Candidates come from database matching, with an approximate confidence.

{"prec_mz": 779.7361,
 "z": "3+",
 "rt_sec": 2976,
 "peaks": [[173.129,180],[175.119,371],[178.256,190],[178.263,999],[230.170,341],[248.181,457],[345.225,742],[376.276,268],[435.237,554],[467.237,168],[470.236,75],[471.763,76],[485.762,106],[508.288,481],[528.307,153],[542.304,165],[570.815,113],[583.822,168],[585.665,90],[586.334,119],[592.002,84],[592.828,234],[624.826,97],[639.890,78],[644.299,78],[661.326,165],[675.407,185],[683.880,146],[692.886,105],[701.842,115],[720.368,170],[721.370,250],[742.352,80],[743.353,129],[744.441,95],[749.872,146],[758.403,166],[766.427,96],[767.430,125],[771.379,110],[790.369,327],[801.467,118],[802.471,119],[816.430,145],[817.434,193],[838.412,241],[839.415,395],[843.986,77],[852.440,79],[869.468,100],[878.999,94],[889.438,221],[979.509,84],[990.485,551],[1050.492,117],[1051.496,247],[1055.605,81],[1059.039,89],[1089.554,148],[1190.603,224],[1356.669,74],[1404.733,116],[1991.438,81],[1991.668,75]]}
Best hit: (tmt)-M(ox)RPSTDTLTVTVENSDGLR
Chance of being right: 0.99
Molecular formula: C93[13C]4H166N27[15N]O36S; Monoisotopic mass: 2336.1845 Da; Precursor error: +0.9 ppm; Matched intensity: 31%; Backbone bonds with an ion: 9 of 18; Residues whose order the peaks leave open: M1-D6, T7-L8, N14-D16, G17-L18
Peaks accounted for: {"175.12": "y(1)", "230.17": "tag ion", "345.23": "y(3)", "467.24": "b(6)^2", "624.83": "b(9)^2", "644.30": "y(6)-NH3", "661.33": "y(6)", "758.40": "precursor-CH4SO^3", "790.37": "y(7)", "869.47": "b(6)-CH4SO", "889.44": "y(8)", "990.49": "y(9)", "1089.55": "y(10)", "1190.60": "y(11)", "1404.73": "y(13)"}

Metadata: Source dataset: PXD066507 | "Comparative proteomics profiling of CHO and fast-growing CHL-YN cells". Sample source (organism): Cricetulus griseus. Sample details: tmt channels: CHO-K1-IgG cells, CHL-YN-IgG cells, lung tissue (triplicates); fraction: 23. Protease for the digest: trypsin. MS/MS on Orbitrap Fusion Lumos, fragmentation by HCD.